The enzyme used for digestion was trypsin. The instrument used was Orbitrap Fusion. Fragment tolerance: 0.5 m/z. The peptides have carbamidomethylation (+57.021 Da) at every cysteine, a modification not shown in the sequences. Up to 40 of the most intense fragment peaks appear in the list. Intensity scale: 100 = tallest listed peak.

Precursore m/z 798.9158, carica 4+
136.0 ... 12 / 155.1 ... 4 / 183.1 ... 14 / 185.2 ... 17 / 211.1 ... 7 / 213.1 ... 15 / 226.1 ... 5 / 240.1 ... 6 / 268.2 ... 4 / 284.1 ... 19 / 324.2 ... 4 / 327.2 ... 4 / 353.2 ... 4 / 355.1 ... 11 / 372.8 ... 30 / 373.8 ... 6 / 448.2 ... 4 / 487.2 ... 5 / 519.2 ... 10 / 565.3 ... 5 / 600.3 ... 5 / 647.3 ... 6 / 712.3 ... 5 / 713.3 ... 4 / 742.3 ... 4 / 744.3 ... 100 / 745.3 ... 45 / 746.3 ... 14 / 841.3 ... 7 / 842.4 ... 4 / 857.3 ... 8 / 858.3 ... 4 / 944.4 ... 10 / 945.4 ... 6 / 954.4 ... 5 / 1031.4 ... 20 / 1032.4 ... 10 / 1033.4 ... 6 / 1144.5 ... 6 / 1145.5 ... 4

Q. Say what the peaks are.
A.
448.2	y3
519.2	y4
647.3	y5
324.2	y5++
744.3	y6
372.8	y6++
857.3	y7
944.4	y8
1031.4	y9
1144.5	y10
213.1	b2
284.1	b3
355.1	b4
565.3	b6
712.3	b7
841.3	b8
954.4	b9
185.2	a2
327.2	a4
136.0	imm Y
745.3	y6 isotope
842.4	b8 isotope
858.3	y7 isotope
945.4	y8 isotope
1032.4	y9 isotope
1145.5	y10 isotope

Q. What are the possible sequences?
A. LVAAPLFELYDNSQGYGPIISSLPQALCR
Match confidence: 99%
Not ruled out: none

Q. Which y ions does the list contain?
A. y3, y4, y5, y6, y7, y8, y9 and y10.